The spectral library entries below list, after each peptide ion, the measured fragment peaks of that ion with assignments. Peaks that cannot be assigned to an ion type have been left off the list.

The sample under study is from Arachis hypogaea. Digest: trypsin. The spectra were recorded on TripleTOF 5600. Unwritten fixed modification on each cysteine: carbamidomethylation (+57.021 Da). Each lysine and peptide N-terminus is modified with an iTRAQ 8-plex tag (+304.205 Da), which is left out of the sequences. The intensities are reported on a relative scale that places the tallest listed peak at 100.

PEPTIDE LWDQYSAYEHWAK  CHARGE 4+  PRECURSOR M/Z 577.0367
110.073 48 immonium H
136.076 100 immonium Y
159.092 84 immonium W
418.290 64 b1
522.352 51 y2
604.372 21 b2
708.443 20 y3
719.408 25 b3
1295.669 20 y8
Confidence: confident, 99%

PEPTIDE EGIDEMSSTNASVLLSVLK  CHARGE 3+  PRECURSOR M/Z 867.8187
305.211 31 intact tag
451.312 100 y1
491.283 22 b2
564.410 22 y2
604.353 41 b3
719.373 22 b4
750.495 47 y4
863.576 22 y5
979.481 43 b6
1066.494 33 b7
1153.551 20 b8
1439.638 42 b11
Confidence: confident, 99%